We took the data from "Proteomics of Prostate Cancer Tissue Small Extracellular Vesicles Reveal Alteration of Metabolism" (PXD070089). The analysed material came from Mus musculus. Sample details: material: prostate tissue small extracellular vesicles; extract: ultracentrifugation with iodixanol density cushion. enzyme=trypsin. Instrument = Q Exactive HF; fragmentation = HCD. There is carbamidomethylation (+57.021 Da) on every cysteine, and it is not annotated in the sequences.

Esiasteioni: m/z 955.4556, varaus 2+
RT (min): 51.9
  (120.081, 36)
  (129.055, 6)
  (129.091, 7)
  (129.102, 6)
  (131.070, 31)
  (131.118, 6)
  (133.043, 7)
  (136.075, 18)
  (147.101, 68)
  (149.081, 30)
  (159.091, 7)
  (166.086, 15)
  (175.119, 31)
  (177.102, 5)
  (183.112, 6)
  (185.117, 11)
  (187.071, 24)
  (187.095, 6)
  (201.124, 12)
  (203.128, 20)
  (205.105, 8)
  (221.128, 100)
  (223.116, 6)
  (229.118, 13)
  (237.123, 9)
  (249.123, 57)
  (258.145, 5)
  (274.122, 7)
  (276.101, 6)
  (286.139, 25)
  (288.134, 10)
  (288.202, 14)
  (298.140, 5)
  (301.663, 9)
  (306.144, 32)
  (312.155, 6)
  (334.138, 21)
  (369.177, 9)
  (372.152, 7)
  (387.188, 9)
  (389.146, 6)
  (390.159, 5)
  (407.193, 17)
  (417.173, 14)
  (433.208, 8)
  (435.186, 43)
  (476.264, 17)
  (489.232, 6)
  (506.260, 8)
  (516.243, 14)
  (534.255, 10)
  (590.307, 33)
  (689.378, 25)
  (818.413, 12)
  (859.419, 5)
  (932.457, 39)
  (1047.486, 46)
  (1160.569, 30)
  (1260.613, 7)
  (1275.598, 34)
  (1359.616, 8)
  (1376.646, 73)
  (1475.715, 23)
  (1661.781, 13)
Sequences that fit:
#1 TFGEVTDLDNEVNGMLR - 0.99
Monoisotopic mass: 1908.8887 Da
Backbone bonds with an ion: 14 of 16
From protein: Laminin subunit gamma-1 (Lamc1, P02468)
Species: Mus musculus
Precursor neutral mass: 1908.897 Da
Order not fixed by the main ion series: T1-F2, G14-M15
Explained peaks:
mz,ion
221.128,a2
1376.646,y12
249.123,b2
1047.486,y9
435.186,b4
932.457,y8
120.081,imm F
1275.598,y11
590.307,y5
306.144,b3
175.119,y1
1160.569,y10
286.139,int(GEV)
689.378,y6
187.071,int(GE)
1475.715,y13
334.138,int(FGE)
476.264,y4
407.193,a4
288.202,y2
417.173,b4-H2O
516.243,b5-H2O
1661.781,y15
229.118,int(EV)
818.413,y7
201.124,int(VT)
534.255,b5
288.134,b3-H2O
387.188,int(GEVT)
433.208,int(FGEV)
506.260,a5
1359.616,y12-NH3
183.112,int(VT-H2O)